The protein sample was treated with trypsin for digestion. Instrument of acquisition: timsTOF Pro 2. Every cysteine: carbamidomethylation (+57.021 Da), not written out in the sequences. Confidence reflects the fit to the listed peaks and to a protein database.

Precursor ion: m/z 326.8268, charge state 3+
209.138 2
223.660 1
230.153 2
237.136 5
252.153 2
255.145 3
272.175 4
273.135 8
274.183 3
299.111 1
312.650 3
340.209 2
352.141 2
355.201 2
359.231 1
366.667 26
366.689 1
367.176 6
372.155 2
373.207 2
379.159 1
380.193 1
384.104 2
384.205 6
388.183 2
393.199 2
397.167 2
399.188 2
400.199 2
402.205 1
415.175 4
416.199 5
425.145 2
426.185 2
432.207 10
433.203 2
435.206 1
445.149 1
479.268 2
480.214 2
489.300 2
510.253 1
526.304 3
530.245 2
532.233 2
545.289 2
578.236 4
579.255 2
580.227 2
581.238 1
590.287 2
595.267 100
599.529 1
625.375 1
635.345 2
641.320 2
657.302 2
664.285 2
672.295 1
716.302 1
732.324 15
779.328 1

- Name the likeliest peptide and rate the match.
  FVHYCPR [confident, 99%]

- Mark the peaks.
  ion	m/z
internal VH-CO	209.138
internal VH	237.136
y2-NH3	255.145
y2	272.175
y5++	366.667
b3	384.205
internal VHY	400.199
y3-NH3	415.175
y6++	416.199
y3	432.207
y4-NH3	578.236
y4	595.267
y5	732.324

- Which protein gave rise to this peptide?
  UDP-N-acetylmuramate--L-alanyl-gamma-D-glutamyl-meso-2,6-diaminoheptandioate ligase (mpl, P37773), residues 173 to 179.